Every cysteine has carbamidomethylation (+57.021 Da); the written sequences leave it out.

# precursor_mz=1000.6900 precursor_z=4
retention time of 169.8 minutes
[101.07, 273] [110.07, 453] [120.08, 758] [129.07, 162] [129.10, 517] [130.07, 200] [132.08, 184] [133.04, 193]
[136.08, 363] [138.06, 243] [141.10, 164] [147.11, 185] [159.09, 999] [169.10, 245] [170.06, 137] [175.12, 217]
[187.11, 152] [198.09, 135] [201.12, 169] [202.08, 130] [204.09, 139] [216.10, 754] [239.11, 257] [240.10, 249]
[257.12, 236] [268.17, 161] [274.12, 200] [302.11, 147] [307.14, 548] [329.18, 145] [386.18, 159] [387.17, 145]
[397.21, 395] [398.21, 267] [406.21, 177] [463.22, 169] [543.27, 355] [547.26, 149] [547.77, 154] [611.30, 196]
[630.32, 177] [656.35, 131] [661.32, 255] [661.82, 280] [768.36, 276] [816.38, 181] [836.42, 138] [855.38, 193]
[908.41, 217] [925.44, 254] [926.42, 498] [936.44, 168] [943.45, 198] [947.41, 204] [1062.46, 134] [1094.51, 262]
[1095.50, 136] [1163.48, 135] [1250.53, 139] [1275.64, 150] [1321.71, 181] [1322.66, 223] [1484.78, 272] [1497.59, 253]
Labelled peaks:
147.11 → y1 +K
307.14 → y2 +C
406.21 → y3 +V
543.27 → y4 +H
656.35 → y5 +I
816.38 → y6 +C
947.41 → y7 +M
1062.46 → y8 +D
1250.53 → y10 +ST
1497.59 → y12 +SC
257.12 → b2 +QQ
943.45 → b8
129.10 → y1-H2O
239.11 → b2-H2O
240.10 → b2-NH3
386.18 → b3-H2O
387.17 → b3-NH3
855.38 → b7-NH3
925.44 → b8-H2O
926.42 → b8-NH3
463.22 → b8-H2O^2+
1094.51 → b10-NH3
547.26 → b10-H2O^2+
661.32 → b12-H2O^2+
101.07 → a1
141.10 → int AP-CO
169.10 → int AP
198.09 → int QS-H2O
202.08 → int SN
216.10 → int QS
274.12 → int DW-CO
302.11 → int DW
397.21 → int PALD
611.30 → int PALDVD
110.07 → Imm-H
120.08 → Imm-F
133.04 → Imm-C(cam)
159.09 → Imm-W
547.77 → b10-H2O^2+ 13C
661.82 → b12-H2O^2+ 13C
Peptide call: QQFPFHSAPALDVDWQSNNTFASCSTDMCIHVCK with an M+1 precursor - 0.80

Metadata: The sample originates from Homo sapiens. The sample: material: peripheral blood mononuclear cells; treatment: untreated control; extract: nuclear proteins; method: Q Exactive LC-MS/MS. Protease for the digest: trypsin. Fragmentation technique: HCD.